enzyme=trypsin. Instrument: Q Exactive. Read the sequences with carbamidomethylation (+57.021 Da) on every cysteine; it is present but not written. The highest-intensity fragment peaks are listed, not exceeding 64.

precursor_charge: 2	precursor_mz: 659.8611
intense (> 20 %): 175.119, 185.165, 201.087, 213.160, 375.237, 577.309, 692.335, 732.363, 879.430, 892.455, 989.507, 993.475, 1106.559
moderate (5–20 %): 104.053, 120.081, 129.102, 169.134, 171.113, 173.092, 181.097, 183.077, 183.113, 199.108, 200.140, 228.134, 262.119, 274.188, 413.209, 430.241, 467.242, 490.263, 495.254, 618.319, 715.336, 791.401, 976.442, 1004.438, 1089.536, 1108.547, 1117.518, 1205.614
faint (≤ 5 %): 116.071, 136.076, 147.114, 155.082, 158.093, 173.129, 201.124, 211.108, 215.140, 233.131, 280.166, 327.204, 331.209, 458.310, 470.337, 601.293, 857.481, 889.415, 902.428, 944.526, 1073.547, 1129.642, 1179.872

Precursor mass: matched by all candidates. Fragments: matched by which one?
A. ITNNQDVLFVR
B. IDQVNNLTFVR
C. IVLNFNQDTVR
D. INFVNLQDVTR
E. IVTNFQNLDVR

Chosen: C (IVLNFNQDTVR).

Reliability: near certain, 99%
Fragment ions: 175.119 = y1 +R; 274.188 = y2 +V; 375.237 = y3 +T; 490.263 = y4 +D; 618.319 = y5 +Q; 732.363 = y6 +N; 879.430 = y7 +F; 993.475 = y8 +N; 1106.559 = y9 +L; 1205.614 = y10 +V; 213.160 = b2 +IV; 158.093 = y1-NH3; 601.293 = y5-NH3; 715.336 = y6-NH3; 976.442 = y8-NH3; 1089.536 = y9-NH3; 185.165 = a2; 173.129 = int. TV-CO; 183.113 = int. TV-H2O; 200.140 = int. LN-CO; 201.124 = int. TV; 228.134 = int. LN; 262.119 = int. NF; 327.204 = int. VLN; 120.081 = immonium F
Likely also present: EAMPTVDFPASR (2+), giving 201.087 = b2; 430.241 = y4; 577.309 = y5; 692.335 = y6; 791.401 = y7; 892.455 = y8; 989.507 = y9